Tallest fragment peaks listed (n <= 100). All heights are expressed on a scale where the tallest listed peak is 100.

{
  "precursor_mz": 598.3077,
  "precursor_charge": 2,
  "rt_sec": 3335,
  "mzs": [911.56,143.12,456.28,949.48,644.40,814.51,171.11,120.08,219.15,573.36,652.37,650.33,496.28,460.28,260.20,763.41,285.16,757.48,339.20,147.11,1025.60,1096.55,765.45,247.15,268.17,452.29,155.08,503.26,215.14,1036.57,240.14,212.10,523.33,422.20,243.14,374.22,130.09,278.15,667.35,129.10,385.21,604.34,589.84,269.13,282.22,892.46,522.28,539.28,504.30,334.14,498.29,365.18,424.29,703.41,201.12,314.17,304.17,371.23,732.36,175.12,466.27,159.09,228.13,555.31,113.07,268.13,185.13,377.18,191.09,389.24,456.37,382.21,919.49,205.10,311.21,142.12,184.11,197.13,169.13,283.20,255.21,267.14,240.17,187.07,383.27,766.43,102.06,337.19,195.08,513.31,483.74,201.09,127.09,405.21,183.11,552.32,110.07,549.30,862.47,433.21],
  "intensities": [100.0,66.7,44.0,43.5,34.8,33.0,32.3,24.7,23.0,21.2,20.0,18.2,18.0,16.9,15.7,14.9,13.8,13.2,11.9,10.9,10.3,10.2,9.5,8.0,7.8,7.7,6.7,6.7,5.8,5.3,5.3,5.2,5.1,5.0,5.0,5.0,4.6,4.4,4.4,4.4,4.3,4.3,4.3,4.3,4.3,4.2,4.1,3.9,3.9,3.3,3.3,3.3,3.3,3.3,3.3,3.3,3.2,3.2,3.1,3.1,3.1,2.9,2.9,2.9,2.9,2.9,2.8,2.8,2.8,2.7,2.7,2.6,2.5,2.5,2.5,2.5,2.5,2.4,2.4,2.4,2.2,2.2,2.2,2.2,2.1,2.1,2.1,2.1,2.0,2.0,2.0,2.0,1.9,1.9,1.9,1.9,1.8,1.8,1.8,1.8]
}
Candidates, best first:
1) VFGELFEAGAR, 99%
PTMs: none | Formula: C55H82N14O16 | Monoisotopic mass: 1194.6033 Da | Explained intensity: 20% | Backbone bonds with an ion: 8 of 10 | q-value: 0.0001 | Organism: Saccharomyces cerevisiae | Observed mass: 1194.601 Da | Residues whose order the peaks leave open: A8-A10
Fragment ions:
175.12,y1+ +R
374.22,y4+ +AGA
503.26,y5+ +E
650.33,y6+ +F
763.41,y7+ +L
382.21,y7++
892.46,y8+ +E
949.48,y9+ +G
1096.55,y10+ +F
247.15,b2+ +VF
304.17,b3+ +G
433.21,b4+ +E
219.15,a2+
405.21,a4+
102.06,imm E
120.08,imm F

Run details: Sample organism: Saccharomyces cerevisiae. The sample: material: mitochondria; method: Orbitrap Exploris 480, DDA positive mode. The digest was prepared with trypsin.